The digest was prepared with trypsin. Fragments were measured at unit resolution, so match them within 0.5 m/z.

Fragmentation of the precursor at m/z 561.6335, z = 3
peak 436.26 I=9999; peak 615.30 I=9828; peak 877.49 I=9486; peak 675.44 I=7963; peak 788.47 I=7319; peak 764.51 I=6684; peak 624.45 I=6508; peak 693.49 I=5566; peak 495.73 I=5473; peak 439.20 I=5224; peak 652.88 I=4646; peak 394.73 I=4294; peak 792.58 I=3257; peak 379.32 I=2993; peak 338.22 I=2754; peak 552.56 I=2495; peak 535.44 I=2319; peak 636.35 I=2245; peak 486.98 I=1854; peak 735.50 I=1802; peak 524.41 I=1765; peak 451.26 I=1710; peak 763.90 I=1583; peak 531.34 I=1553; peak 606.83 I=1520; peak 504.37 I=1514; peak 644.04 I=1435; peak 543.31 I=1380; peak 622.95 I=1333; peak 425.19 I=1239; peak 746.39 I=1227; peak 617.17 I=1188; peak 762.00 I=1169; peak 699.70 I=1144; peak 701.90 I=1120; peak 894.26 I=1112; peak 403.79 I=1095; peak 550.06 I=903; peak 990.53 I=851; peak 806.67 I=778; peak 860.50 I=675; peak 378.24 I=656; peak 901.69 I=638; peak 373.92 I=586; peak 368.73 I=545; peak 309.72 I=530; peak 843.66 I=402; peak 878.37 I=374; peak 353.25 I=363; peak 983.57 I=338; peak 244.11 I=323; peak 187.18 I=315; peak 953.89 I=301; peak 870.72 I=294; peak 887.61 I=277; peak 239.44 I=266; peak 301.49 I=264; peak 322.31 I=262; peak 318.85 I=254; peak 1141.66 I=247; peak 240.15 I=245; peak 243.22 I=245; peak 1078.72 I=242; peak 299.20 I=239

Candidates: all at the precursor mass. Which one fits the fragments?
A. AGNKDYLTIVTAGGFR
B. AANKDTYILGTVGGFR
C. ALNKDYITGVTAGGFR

Option B.

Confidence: confident, 99%
Annotation:
y2 322.31
y3 379.32
y4 436.26
y5 535.44
y6 636.35
y6 2+ 318.85
y7 693.49
y8 2+ 403.79
b6 2+ 301.49
b7 764.51
b8 877.49
b8 2+ 439.20
b9 990.53
b9 2+ 495.73
b10 2+ 524.41
b12 2+ 624.45
b13 2+ 652.88
y9-H2O 901.69
y14-H2O 2+ 762.00
b3-NH3 240.15
b8-NH3 860.50
b9-H2O 2+ 486.98
b13-H2O 2+ 644.04
b8 13C 878.37